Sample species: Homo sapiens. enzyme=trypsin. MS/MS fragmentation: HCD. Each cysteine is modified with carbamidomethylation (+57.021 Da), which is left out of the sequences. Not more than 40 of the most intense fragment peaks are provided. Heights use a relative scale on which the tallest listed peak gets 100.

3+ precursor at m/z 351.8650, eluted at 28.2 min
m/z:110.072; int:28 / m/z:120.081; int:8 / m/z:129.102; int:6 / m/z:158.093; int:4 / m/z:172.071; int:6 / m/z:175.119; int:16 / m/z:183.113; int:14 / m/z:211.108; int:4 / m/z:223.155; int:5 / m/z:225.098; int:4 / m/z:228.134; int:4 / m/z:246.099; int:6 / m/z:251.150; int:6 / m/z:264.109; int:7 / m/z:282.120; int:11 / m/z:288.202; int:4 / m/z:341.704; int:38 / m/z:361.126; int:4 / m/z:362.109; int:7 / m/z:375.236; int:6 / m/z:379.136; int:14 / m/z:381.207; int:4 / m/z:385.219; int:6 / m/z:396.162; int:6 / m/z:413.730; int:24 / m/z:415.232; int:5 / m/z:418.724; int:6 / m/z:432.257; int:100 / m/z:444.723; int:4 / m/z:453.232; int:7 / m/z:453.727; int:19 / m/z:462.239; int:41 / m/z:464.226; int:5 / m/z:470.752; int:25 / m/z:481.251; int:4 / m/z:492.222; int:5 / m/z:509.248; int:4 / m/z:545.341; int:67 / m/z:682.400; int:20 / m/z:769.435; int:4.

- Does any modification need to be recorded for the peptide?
  No, none to report.

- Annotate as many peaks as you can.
  y4 at 432.257; y5 at 545.341; y9-NH3 2+ at 462.239; y6 2+ at 341.704; immonium H at 110.072; y9 2+ at 470.752; y8 2+ at 413.730; y6 at 682.400; y1 at 175.119; int(GSH) at 282.120; int(GSH-H2O) at 264.109; int(NGSH) at 396.162; y7 2+ at 385.219; y3 at 375.236; int(NG) at 172.071; int(HL) at 251.150; y4-NH3 at 415.232; b5-NH3 at 492.222; int(HL-CO) at 223.155; int(SH) at 225.098; b2-NH3 at 211.108; b5 at 509.248; y7 at 769.435; y1-NH3 at 158.093; y2 at 288.202; a5 at 481.251; b2 at 228.134

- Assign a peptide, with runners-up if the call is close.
  LNGSHLGSLR - 99%

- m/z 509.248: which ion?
  m/z 509.248 represents b5, namely the first 5 residues (LNGSH), charge 1+.

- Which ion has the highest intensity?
  m/z: 432.257 | Ion: y4 | Description: the last 4 residues (GSLR), charge 1+

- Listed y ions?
  y1, y2, y3, y4, y5, y6, y7, y8 and y9.